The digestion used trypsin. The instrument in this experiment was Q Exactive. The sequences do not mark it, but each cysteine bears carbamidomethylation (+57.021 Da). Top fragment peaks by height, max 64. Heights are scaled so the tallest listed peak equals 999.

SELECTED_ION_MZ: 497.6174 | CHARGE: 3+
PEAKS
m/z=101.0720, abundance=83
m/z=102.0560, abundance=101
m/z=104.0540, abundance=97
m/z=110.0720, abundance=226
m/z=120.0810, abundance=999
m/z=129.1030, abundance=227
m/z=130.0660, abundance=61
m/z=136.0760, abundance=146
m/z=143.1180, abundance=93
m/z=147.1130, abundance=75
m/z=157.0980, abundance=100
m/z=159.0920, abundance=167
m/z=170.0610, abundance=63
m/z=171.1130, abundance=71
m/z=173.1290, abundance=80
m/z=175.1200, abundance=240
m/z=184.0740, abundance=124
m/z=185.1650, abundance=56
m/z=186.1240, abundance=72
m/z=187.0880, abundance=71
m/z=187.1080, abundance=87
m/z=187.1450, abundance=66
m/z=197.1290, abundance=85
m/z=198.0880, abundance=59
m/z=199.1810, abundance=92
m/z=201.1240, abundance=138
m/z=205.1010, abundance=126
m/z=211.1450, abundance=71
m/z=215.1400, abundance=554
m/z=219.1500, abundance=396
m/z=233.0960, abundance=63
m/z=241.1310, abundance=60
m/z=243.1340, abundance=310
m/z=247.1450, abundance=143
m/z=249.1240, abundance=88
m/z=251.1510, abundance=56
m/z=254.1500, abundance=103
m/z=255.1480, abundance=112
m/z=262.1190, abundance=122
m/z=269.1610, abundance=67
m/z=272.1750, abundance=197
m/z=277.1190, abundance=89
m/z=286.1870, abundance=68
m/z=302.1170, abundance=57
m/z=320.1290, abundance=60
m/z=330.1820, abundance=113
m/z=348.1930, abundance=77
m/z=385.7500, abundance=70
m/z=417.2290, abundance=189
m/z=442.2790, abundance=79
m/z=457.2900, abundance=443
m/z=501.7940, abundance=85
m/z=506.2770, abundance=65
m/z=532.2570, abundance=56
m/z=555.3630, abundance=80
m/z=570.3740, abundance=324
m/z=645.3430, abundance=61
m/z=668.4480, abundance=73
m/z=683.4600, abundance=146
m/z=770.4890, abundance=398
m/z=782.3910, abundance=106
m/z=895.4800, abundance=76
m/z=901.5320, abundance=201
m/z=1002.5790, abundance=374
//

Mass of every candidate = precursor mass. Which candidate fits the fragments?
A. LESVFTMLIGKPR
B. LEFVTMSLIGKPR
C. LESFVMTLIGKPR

Option B.

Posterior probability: 99%
Peak identities: imm. F 120.08; a2 215.14; y4 457.29; y7 770.49; internal FV-CO 219.15; y9 1002.58; y5 570.37; b2 243.13; y1 175.12; y8 901.53; y2 272.18; y6 683.46; internal FV 247.15; internal VT 201.12; internal TM-CO 205.10; internal FVT-H2O 330.18; y2-NH3 255.15; imm. E 102.06; imm. M 104.05; internal IG-CO 143.12; internal EF 277.12; internal EF-CO 249.12; y9++ 501.79; internal VT-CO 173.13; internal FVT 348.19; internal GK 186.12; internal IG 171.11; y7++ 385.75; internal TM 233.10; internal TMS 320.13; internal TMS-H2O 302.12